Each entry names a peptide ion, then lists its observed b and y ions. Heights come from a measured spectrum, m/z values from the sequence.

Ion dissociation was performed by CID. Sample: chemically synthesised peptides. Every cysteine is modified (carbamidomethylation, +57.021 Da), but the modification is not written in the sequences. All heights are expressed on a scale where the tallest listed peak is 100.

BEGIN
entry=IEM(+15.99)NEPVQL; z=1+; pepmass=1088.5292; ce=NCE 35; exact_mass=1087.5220
M/Z | RelativeIntensity | annotation
390.1693 | 2 | b3
456.2816 | 73 | y4
504.2122 | 2 | b4
585.3243 | 6 | y5
633.2549 | 57 | b5
699.3672 | 12 | y6
730.3076 | 2 | b6
829.3760 | 74 | b7
846.4026 | 19 | y7
957.4346 | 100 | b8
975.4452 | 2 | y8
END

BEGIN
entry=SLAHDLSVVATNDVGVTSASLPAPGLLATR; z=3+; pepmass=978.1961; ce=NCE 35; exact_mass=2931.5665
M/Z | RelativeIntensity | annotation
727.4461 | 13 | y7
740.3755 | 1 | b15++
789.9097 | 2 | b16++
798.4832 | 2 | y8
805.4672 | 2 | y17++
823.4308 | 2 | b8
840.4336 | 4 | b17++
883.9496 | 3 | b18++
895.5359 | 100 | y9
920.0021 | 6 | y19++
922.4993 | 4 | b9
962.9842 | 6 | b20++
993.5364 | 2 | b10
1006.0446 | 4 | y21++
1008.6201 | 7 | y10
1019.5262 | 24 | b21++
1055.5787 | 1 | y22++
1094.5841 | 5 | b11
1095.6521 | 14 | y11
1103.5712 | 11 | b23++
1105.1129 | 3 | y23++
1166.6892 | 3 | y12
1237.1503 | 2 | b26++
1253.7212 | 3 | y13
1293.6923 | 3 | b27++
1329.2108 | 1 | b28++
1354.7689 | 2 | y14
1379.7347 | 2 | b29++
1422.7223 | 2 | b14
1578.8123 | 1 | b16
END

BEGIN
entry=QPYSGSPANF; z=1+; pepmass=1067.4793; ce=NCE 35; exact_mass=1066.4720
M/Z | RelativeIntensity | annotation
389.1819 | 1 | b3
448.2191 | 100 | y4
476.2140 | 1 | b4
535.2511 | 10 | y5
592.2725 | 5 | y6
620.2675 | 19 | b6
679.3046 | 16 | y7
788.3574 | 6 | b8
842.3679 | 27 | y8
902.4003 | 20 | b9
939.4207 | 6 | y9
END

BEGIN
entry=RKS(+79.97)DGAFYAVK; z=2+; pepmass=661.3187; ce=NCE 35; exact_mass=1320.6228
M/Z | RelativeIntensity | annotation
246.1812 | 9 | y2
285.2033 | 40 | b2
312.6287 | 2 | b5++
314.1787 | 3 | y5++
317.2183 | 16 | y3
349.6972 | 3 | y6++
421.6815 | 2 | b7++
435.7214 | 2 | y8++
452.2017 | 2 | b3
480.2816 | 20 | y4
503.2131 | 18 | b8++
519.2206 | 2 | y9++
538.7317 | 22 | b9++
567.2286 | 79 | b4
583.2681 | 3 | y10++
588.2659 | 47 | b10++
624.2501 | 15 | b5
627.3501 | 16 | y5
695.2872 | 10 | b6
698.3872 | 3 | y6
755.4086 | 100 | y7
842.3557 | 10 | b7
870.4356 | 70 | y8
1005.4189 | 7 | b8
1037.4340 | 23 | y9
1076.4561 | 19 | b9
1165.5289 | 2 | y10
1175.5245 | 32 | b10
END

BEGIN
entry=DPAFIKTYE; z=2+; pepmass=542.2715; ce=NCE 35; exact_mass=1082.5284
M/Z | RelativeIntensity | annotation
213.0870 | 10 | b2
284.1241 | 42 | b3
311.1237 | 7 | y2
400.7131 | 2 | y6++
412.1714 | 5 | y3
431.1925 | 48 | b4
436.2316 | 5 | y7++
468.7449 | 4 | b8++
484.7580 | 20 | y8++
653.3505 | 100 | y5
672.3715 | 3 | b6
773.4192 | 8 | b7
800.4189 | 57 | y6
871.4560 | 21 | y7
936.4825 | 18 | b8
END

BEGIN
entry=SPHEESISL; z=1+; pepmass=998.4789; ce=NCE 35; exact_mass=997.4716
M/Z | RelativeIntensity | annotation
451.1936 | 2 | b4
548.2926 | 1 | y5
580.2361 | 3 | b5
667.2682 | 4 | b6
677.3352 | 1 | y6
780.3522 | 29 | b7
814.3941 | 100 | y7
867.3843 | 14 | b8
END

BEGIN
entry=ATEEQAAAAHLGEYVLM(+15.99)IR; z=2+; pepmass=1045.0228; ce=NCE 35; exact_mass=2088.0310
M/Z | RelativeIntensity | annotation
431.1772 | 4 | b4
435.2384 | 6 | y3
548.3225 | 15 | y4
555.3048 | 4 | y9++
559.2358 | 4 | b5
623.8343 | 2 | y10++
630.2729 | 15 | b6
640.2993 | 1 | b13++
647.3909 | 8 | y5
659.3528 | 2 | y11++
694.8714 | 2 | y12++
701.3101 | 12 | b7
721.8309 | 1 | b14++
730.3900 | 7 | y13++
765.9085 | 13 | y14++
771.3652 | 3 | b15++
772.3472 | 29 | b8
810.4542 | 26 | y6
827.9072 | 3 | b16++
829.9378 | 12 | y15++
843.3843 | 27 | b9
894.4591 | 19 | y16++
901.4249 | 3 | b17++
939.4968 | 13 | y7
957.9669 | 3 | b18++
958.9803 | 5 | y17++
980.4432 | 53 | b10
996.5182 | 97 | y8
1009.5042 | 6 | y18++
1093.5272 | 72 | b11
1109.6023 | 53 | y9
1150.5487 | 11 | b12
1246.6613 | 100 | y10
1279.5913 | 24 | b13
1317.6984 | 66 | y11
1388.7355 | 47 | y12
1442.6547 | 11 | b14
1459.7726 | 26 | y13
1530.8097 | 10 | y14
1541.7230 | 16 | b15
1654.8071 | 10 | b16
1658.8683 | 3 | y15
1801.8425 | 3 | b17
1914.9266 | 7 | b18
1916.9535 | 5 | y17
END

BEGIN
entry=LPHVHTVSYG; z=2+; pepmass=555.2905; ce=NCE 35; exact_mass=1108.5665
M/Z | RelativeIntensity | annotation
211.1441 | 2 | b2
239.1026 | 17 | y2
326.1347 | 14 | y3
343.1927 | 1 | b6++
348.2030 | 3 | b3
392.7269 | 5 | b7++
425.2031 | 3 | y4
436.2429 | 14 | b8++
447.2714 | 5 | b4
450.2221 | 100 | y8++
498.7485 | 24 | y9++
517.7745 | 85 | b9++
526.2507 | 16 | y5
584.3303 | 7 | b5
663.3097 | 8 | y6
685.3780 | 5 | b6
762.3781 | 5 | y7
784.4464 | 33 | b7
871.4785 | 18 | b8
899.4370 | 10 | y8
996.4897 | 1 | y9
END

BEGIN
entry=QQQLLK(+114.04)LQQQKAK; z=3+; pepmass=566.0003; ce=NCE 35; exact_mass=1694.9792
M/Z | RelativeIntensity | annotation
218.1499 | 4 | y2
257.1244 | 4 | b2
301.6847 | 1 | y5++
346.2449 | 3 | y3
365.7140 | 5 | y6++
385.1830 | 2 | b3
422.2560 | 24 | y7++
427.2481 | 1 | b6++
474.3035 | 6 | y4
483.7902 | 8 | b7++
498.2671 | 2 | b4
543.3250 | 69 | y8++
547.8195 | 3 | b8++
599.8669 | 100 | y9++
602.3621 | 12 | y5
611.3511 | 4 | b5
611.8488 | 3 | b9++
656.4090 | 72 | y10++
720.4383 | 44 | y11++
730.4206 | 12 | y6
739.9255 | 4 | b11++
775.4441 | 16 | b12++
784.4676 | 4 | y12++
843.5047 | 6 | y7
853.4890 | 2 | b6
966.5731 | 1 | b7
END

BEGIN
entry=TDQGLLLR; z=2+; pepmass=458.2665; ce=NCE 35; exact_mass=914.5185
M/Z | RelativeIntensity | annotation
175.1190 | 16 | y1
217.0819 | 37 | b2
288.2030 | 41 | y2
345.1405 | 17 | b3
350.2292 | 61 | y6++
401.2871 | 75 | y3
402.1619 | 20 | b4
407.7427 | 7 | y7++
514.3712 | 18 | y4
515.2460 | 30 | b5
571.3926 | 100 | y5
628.3301 | 12 | b6
699.4512 | 98 | y6
741.4141 | 11 | b7
814.4781 | 5 | y7
END